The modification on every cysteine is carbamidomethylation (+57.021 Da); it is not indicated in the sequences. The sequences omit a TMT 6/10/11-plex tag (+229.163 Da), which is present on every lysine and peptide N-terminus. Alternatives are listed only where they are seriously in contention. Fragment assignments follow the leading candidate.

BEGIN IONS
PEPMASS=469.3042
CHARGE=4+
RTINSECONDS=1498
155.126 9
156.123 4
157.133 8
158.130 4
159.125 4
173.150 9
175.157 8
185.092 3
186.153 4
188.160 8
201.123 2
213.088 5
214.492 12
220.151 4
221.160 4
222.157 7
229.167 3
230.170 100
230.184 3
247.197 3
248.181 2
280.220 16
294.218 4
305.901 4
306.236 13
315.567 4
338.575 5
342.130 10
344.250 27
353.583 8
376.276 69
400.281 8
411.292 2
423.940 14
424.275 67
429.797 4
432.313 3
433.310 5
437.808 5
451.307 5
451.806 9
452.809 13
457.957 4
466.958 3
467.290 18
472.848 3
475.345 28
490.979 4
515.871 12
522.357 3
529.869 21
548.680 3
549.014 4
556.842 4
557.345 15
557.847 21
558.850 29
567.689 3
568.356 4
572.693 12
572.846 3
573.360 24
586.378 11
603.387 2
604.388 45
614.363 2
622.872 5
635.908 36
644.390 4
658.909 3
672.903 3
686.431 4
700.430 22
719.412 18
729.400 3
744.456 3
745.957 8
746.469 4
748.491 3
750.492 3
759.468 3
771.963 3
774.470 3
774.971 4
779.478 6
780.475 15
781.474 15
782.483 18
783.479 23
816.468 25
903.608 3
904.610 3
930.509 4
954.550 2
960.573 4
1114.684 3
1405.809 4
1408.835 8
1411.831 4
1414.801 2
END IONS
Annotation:
y1	376.276
y2	475.345
y3	604.388
y4	719.412
y5	816.468
y6	930.509
y7^2+	644.390
b1^2+	294.218
b2^2+	472.848
b2^3+	315.567
b3^2+	529.869
b3^3+	353.583
b5^2+	635.908
b5^3+	424.275
b6^2+	700.430
b6^3+	467.290
y3-18	586.378
PDE internal	342.130
tag ion	230.170
Candidate sequences:
1. KKNPDEVK [99%]
Chemical formula: C73[13C]16H152N16[15N]4O22
Precursor mass error: +3.7 ppm
Source protein: Parvalbumin alpha (Pvalb, P32848)
Position in protein: 38-45
Taxon: Mus musculus
Neutral mass: 1873.188 Da

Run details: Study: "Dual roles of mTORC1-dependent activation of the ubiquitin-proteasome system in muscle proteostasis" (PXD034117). Organism: Mus musculus. Digestion protease: trypsin. Measured on Q Exactive HF.